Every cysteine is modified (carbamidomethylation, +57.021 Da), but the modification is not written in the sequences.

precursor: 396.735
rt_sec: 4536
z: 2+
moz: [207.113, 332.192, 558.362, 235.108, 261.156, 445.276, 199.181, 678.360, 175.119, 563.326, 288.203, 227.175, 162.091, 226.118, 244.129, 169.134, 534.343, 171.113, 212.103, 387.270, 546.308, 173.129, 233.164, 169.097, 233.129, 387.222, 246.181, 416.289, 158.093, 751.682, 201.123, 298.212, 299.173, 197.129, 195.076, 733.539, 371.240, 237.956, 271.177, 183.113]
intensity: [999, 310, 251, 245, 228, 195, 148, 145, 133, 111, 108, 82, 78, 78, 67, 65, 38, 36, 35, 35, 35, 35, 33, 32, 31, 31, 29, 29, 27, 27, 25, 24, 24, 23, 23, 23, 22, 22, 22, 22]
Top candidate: SFLIANK
P(correct): 95%
Chemical formula: C37H61N9O10; Residues the ladder does not order: S1-F2, N6-K7
Matched peaks: internal-LI-CO at 199.18 | a2 at 207.11 | internal-LI at 227.18 | b2 at 235.11 | y2-NH3 at 244.13 | y2 at 261.16 | internal-LIA at 298.21 | internal-IAN at 299.17 | y3 at 332.19 | y4 at 445.28 | y5 at 558.36

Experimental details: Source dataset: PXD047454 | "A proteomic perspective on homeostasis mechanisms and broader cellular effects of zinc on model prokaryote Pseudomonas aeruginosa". Material from Pseudomonas aeruginosa PAO1 was analysed. Recorded for this sample: material: cells; medium: M9 minimal medium; time: 16 h (mid-log phase). The digestion used trypsin. These spectra were measured on Q Exactive.